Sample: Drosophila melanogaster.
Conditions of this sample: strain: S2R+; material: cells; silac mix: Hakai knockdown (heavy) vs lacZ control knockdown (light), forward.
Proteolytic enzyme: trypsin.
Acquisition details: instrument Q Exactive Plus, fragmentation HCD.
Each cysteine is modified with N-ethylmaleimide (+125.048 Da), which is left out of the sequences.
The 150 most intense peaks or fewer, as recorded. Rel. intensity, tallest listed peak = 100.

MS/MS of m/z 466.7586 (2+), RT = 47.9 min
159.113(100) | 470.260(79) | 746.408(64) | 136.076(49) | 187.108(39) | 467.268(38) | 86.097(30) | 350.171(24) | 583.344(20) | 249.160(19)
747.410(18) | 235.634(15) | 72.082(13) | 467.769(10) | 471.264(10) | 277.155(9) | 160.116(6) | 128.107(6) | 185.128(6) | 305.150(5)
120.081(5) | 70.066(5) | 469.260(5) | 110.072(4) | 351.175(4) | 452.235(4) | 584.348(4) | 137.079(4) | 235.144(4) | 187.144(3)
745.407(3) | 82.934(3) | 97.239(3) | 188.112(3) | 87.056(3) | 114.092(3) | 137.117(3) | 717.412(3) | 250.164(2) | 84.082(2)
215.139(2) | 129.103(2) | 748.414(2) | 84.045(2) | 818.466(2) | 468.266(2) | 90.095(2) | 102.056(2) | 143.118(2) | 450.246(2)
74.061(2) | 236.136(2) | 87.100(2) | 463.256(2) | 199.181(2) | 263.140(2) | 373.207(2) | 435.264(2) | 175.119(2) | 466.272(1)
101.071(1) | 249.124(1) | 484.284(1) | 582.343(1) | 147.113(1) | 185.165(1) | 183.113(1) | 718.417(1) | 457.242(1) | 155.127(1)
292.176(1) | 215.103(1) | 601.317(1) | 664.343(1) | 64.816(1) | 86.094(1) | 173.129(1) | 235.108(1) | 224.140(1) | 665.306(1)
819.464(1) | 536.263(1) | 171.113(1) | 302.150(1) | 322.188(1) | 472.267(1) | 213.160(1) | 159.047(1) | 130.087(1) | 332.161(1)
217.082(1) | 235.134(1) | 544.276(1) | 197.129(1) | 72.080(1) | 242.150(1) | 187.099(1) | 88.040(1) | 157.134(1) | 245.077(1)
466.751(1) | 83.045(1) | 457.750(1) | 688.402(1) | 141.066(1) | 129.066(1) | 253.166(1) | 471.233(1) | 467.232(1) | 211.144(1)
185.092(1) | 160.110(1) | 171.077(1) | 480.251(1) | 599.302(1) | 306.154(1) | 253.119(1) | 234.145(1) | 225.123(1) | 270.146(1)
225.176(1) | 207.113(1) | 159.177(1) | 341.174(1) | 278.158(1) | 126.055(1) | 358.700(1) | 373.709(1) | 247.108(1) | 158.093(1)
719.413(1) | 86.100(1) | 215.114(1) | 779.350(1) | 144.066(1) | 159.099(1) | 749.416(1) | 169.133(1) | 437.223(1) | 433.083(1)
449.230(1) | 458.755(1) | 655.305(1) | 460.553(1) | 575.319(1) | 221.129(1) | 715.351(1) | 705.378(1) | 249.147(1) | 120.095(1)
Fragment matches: 185.128 (y1 +R[+10.0083]); 373.207 (y3 +ST); 470.260 (y4 +P); 235.634 (y4²⁺); 583.344 (y5 +L); 292.176 (y5²⁺); 746.408 (y6 +Y); 187.108 (b2 +SV); 350.171 (b3 +Y); 463.256 (b4 +L); 332.161 (b3-H2O); 159.113 (a2); 435.264 (a4); 457.750 (precursor-H2O²⁺); 185.092 (internal PS); 211.144 (internal LP); 235.144 (internal VY-CO); 249.160 (internal YL-CO); 263.140 (internal VY); 277.155 (internal YL); 70.066 (imm. P); 72.082 (imm. V); 74.061 (imm. T); 86.097 (imm. L/I); 136.076 (imm. Y); 87.100 (imm. L/I+i); 137.079 (imm. Y+i); 160.116 (a2+i); 188.112 (b2+i); 236.136 (y4²⁺+i); 250.164 (internal YL-CO+i); 278.158 (internal YL+i); 351.175 (b3+i); 471.264 (y4+i); 472.267 (y4+2i); 584.348 (y5+i); 747.410 (y6+i); 748.414 (y6+2i); 749.416 (y6+3i)
Top candidate: SVYLPSTR[+10.0083]
Conf.: very strong
Mods: a heavy SILAC label on R8 | Chemical formula: C35[13C]6H67N7[15N]4O13 | Theoretical neutral mass: 931.5003 Da | Matched intensity: 74% | Cleavages seen: 5 of 7 | Protein: LD30155p (lost, Q9VN21) | Observed mass: 931.503 Da | Residues whose order the peaks leave open: S1-V2, S6-T7